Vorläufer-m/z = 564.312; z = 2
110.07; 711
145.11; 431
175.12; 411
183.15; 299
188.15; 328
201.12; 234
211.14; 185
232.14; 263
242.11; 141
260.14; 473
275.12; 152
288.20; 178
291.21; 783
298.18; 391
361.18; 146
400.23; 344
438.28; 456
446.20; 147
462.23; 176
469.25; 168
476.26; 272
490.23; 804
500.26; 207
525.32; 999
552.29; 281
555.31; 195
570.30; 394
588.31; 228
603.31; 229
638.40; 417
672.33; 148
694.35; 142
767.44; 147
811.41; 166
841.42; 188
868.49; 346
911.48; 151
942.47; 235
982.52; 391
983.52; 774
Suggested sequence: (itraq4)-DTESLFK(itraq4)
Reliability: 0.65
Alternatives: (itraq4)-DTELSFK(itraq4) [0.30]
Two adjacent residues could be the other way round.
Observed mass: 1126.609 Da
Annotation, taking the likeliest candidate:
ion	m/z
cleaved tag	145.11
a1	232.14
b1	260.14
y1	291.21
b2	361.18
y2	438.28
a3	462.23
b3	490.23
precursor-H2O^2	555.31
y4	638.40
b5-H2O	672.33
y5	767.44
y6	868.49

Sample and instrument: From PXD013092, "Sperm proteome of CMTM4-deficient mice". Derived from Mus musculus. Protein cleavage by trypsin. Which instrument? Q Exactive.